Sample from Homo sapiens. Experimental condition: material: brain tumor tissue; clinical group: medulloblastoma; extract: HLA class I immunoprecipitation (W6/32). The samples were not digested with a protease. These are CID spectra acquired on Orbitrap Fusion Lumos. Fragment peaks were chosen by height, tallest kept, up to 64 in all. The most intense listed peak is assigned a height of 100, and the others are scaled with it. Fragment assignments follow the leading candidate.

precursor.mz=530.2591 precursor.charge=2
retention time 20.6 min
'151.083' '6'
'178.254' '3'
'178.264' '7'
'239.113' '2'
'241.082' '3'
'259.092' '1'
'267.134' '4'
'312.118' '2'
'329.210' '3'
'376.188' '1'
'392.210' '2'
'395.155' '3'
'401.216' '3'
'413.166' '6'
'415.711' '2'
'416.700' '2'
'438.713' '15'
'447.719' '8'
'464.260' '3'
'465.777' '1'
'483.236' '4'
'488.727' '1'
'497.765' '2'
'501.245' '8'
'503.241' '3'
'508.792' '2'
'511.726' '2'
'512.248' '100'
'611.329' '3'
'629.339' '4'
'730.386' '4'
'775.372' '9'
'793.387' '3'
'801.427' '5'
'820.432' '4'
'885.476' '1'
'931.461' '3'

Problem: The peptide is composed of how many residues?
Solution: A total of 9 residues.

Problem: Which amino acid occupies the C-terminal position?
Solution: Phenylalanine (F).

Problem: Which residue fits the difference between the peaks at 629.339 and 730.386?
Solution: For a gap of 101.047, the match is threonine (T), with residue mass 101.048.

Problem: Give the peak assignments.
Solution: 241.082: b2-18; 259.092: b2; 267.134: y2; 312.118: b3-18; 392.210: y7-18^2; 401.216: y7^2; 413.166: b4-18; 438.713: b8-18^2; 447.719: b8^2; 464.260: int. TKPH; 483.236: y4-18; 501.245: y4; 611.329: y5-18; 629.339: y5; 730.386: y6; 775.372: b7-18; 793.387: b7; 801.427: y7

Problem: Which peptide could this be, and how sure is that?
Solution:
  EEATKPHTF	confident

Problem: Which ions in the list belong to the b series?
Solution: b2, b7 and b8.

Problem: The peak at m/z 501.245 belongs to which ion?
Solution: At m/z 501.245: y4, corresponding to the last 4 residues (PHTF), charge 1+.

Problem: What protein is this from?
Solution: Transient receptor potential cation channel subfamily M member 2 (TRPM2, O94759), residues 100 to 108.